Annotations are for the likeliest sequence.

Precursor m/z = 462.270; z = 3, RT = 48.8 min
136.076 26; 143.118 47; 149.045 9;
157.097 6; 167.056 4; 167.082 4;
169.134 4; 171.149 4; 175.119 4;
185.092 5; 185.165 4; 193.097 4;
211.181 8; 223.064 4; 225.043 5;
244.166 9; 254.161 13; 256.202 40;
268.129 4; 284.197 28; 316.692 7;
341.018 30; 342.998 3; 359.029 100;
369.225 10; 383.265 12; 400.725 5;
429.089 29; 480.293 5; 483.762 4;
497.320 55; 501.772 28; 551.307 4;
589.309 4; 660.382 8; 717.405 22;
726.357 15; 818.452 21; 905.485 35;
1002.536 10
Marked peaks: y2 +PK 244.17; y4 +PR 497.32; y5 +Y 660.38; y6 +G 717.41; y7 +T 818.45; y8 +S 905.49; y9 +P 1002.54; y9^2 501.77; y10^2 +V 551.31; b2 +[Carbamidomethyl]-IL 284.20; b3 +V 383.27; y4-NH3 480.29; y7-H2O^2 400.73; a1 143.12; a2 256.20; internal PS-CO 157.10; internal PS-H2O 167.08; internal PS 185.09; internal PR 254.16; imm(Y) 136.08
First choice: [Carbamidomethyl]-ILVPSTGYPRPK
Posterior probability: 0.70
Precursor neutral mass: 1383.788 Da

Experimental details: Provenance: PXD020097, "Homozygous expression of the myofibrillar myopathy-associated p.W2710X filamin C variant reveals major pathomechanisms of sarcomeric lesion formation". Material from Mus musculus was analysed. Sample details: material: soleus muscle fiber sarcoplasm, laser-microdissected; extract: tryptic digest. Enzyme used for proteolysis: trypsin. Analysis was carried out on Q Exactive.